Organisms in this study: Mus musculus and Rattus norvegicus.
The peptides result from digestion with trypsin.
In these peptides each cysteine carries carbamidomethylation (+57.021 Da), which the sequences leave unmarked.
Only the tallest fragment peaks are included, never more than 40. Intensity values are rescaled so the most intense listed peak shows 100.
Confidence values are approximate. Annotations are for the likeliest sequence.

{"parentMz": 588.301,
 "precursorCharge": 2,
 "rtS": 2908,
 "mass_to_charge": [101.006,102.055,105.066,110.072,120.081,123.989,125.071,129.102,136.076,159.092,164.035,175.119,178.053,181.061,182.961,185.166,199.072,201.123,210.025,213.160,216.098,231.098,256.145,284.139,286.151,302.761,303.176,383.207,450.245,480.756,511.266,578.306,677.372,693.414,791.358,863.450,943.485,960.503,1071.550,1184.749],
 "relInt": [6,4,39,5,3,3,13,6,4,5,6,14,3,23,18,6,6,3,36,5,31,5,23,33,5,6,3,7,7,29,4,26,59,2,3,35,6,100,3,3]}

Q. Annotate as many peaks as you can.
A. 960.503 (y7) | 677.372 (y5) | 863.450 (y6) | 284.139 (internal PW) | 216.098 (b2) | 480.756 (y7²⁺) | 578.306 (y4) | 256.145 (internal PW-CO) | 175.119 (y1) | 450.245 (y3) | 383.207 (internal PWV) | 199.072 (b2-NH3) | 943.485 (y7-NH3) | 159.092 (immonium W) | 286.151 (y2-NH3) | 511.266 (internal QPWV) | 120.081 (immonium F) | 303.176 (y2)

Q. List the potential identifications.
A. SQPWVQFQR (confidence 0.99)

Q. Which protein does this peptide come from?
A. Protein FAM171A2 (Fam171a2, A2A699, Mus musculus), residues 150 to 158; the same sequence is also encoded elsewhere (other genes: 1).